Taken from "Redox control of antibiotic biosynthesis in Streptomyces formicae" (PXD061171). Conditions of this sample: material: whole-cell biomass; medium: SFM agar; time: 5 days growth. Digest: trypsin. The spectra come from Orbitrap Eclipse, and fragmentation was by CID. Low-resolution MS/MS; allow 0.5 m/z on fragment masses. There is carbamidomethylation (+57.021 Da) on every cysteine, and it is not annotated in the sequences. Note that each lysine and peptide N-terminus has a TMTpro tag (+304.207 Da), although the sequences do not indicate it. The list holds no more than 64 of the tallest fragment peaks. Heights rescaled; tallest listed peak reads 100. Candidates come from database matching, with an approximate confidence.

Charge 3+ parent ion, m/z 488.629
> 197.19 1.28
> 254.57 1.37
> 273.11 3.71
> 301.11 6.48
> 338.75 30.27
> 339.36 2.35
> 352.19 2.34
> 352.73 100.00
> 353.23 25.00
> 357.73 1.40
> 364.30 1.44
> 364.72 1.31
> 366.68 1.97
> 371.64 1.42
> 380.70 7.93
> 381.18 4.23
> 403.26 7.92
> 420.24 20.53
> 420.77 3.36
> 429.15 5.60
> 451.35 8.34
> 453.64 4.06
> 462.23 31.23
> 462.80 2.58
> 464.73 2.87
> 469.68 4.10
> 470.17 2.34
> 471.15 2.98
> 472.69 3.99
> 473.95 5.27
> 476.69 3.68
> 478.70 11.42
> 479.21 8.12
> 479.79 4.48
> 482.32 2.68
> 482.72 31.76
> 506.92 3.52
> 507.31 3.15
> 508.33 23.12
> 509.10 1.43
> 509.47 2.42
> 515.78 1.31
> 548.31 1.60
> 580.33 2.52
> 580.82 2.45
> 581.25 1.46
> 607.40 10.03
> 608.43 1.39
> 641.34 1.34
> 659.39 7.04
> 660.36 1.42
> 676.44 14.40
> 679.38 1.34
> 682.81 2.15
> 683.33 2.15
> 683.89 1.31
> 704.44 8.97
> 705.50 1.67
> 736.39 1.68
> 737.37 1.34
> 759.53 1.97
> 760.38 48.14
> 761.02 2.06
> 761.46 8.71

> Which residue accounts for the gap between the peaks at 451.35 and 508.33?
The separation is 56.98, consistent with glycine (G) at residue mass 57.02.

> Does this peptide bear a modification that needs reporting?
Modifications to report: none.

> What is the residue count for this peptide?
Peptide length = 9 residues.

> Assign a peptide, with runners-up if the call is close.
EPGATPVGK
ID confidence: near certain, 99%

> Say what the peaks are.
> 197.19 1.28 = n/a
> 254.57 1.37 = n/a
> 273.11 3.71 = n/a
> 301.11 6.48 = n/a
> 338.75 30.27 = n/a
> 339.36 2.35 = n/a
> 352.19 2.34 = n/a
> 352.73 100.00 = y4^2
> 353.23 25.00 = n/a
> 357.73 1.40 = n/a
> 364.30 1.44 = n/a
> 364.72 1.31 = n/a
> 366.68 1.97 = n/a
> 371.64 1.42 = n/a
> 380.70 7.93 = b5^2
> 381.18 4.23 = n/a
> 403.26 7.92 = y5^2
> 420.24 20.53 = b6-H2O^2
> 420.77 3.36 = n/a
> 429.15 5.60 = n/a
> 451.35 8.34 = y1
> 453.64 4.06 = n/a
> 462.23 31.23 = n/a
> 462.80 2.58 = n/a
> 464.73 2.87 = n/a
> 469.68 4.10 = n/a
> 470.17 2.34 = n/a
> 471.15 2.98 = n/a
> 472.69 3.99 = n/a
> 473.95 5.27 = n/a
> 476.69 3.68 = n/a
> 478.70 11.42 = b7^2
> 479.21 8.12 = n/a
> 479.79 4.48 = n/a
> 482.32 2.68 = n/a
> 482.72 31.76 = prec-H2O^3
> 506.92 3.52 = n/a
> 507.31 3.15 = n/a
> 508.33 23.12 = y2
> 509.10 1.43 = n/a
> 509.47 2.42 = n/a
> 515.78 1.31 = n/a
> 548.31 1.60 = n/a
> 580.33 2.52 = n/a
> 580.82 2.45 = n/a
> 581.25 1.46 = n/a
> 607.40 10.03 = y3
> 608.43 1.39 = y3 isotope
> 641.34 1.34 = n/a
> 659.39 7.04 = b4
> 660.36 1.42 = b4 isotope
> 676.44 14.40 = n/a
> 679.38 1.34 = n/a
> 682.81 2.15 = n/a
> 683.33 2.15 = n/a
> 683.89 1.31 = n/a
> 704.44 8.97 = y4
> 705.50 1.67 = y4 isotope
> 736.39 1.68 = n/a
> 737.37 1.34 = n/a
> 759.53 1.97 = n/a
> 760.38 48.14 = b5
> 761.02 2.06 = n/a
> 761.46 8.71 = n/a